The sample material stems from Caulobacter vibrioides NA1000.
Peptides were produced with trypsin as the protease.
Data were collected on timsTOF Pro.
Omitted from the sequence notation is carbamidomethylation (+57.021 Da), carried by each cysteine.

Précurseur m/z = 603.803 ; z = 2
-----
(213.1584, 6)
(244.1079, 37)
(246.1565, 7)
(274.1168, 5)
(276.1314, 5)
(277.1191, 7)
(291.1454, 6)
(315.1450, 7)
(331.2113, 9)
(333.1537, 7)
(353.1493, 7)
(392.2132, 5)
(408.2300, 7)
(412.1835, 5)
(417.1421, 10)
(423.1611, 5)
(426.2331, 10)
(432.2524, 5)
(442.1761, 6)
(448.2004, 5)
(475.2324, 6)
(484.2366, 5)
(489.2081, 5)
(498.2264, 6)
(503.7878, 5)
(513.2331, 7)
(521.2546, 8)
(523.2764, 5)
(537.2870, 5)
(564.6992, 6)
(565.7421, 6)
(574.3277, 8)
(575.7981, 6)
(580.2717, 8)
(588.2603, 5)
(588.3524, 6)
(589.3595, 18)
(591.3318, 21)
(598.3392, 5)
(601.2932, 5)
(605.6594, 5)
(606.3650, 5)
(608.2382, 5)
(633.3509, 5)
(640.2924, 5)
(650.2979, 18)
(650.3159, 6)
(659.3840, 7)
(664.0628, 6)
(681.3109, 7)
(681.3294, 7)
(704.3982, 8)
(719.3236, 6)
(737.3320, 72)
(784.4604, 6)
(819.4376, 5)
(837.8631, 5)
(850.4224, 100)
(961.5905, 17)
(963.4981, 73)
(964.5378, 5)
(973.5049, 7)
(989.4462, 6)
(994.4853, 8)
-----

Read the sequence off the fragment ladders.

A precursor at m/z 603.803 with charge 2+ means a neutral mass of 1205.591 Da.

y ladder, read from the C-terminal end, beginning with water plus a proton (19.018):
y? 392.2132: +373.1954 = residues left unassigned
y? 521.2546: +129.0414 = E
y? 650.2979: +129.0433 = E
y? 737.3320: +87.0341 = S
y? 850.4224: +113.0904 = L/I
y? 963.4981: +113.0757 = L/I
MH+ exceeds the last y ion by 243.10, corresponding to a gap that could be D + Q, or E + N, or G + W

Stepping through the b ions from the N-terminus, beginning from a proton (1.007):
b2 244.1079: +243.1006 = a gap that could be D + Q, or E + N, or G + W
b? 989.4462: +745.3383 = residues left unassigned
From: last b ion; to: whole peptide (MH+ - H2O); difference: 199.14 = a gap that could be A + K

From b 989.4462, y 392.2132 and the neutral mass: 174.05 = perhaps S + S

Combined: [243.1006]LLSEE[174.05][199.14]. These steps give only the mass of each gap. Mass does not tell L from I, so L stands for either.

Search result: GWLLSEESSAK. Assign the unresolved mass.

243.1006 Da is GW, whose residues add up to 243.101.
174.05 Da is SS, whose residues add up to 174.064.
199.14 Da is AK, whose residues add up to 199.132.
Whole peptide: calculated 1205.593 Da, measured 1205.591.

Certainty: 99%
Ion assignments: y4 at 392.2132; y5 at 521.2546; y6 at 650.2979; y7 at 737.3320; y8 at 850.4224; y9 at 963.4981; b2 at 244.1079; b9 at 989.4462; y7-18 at 719.3236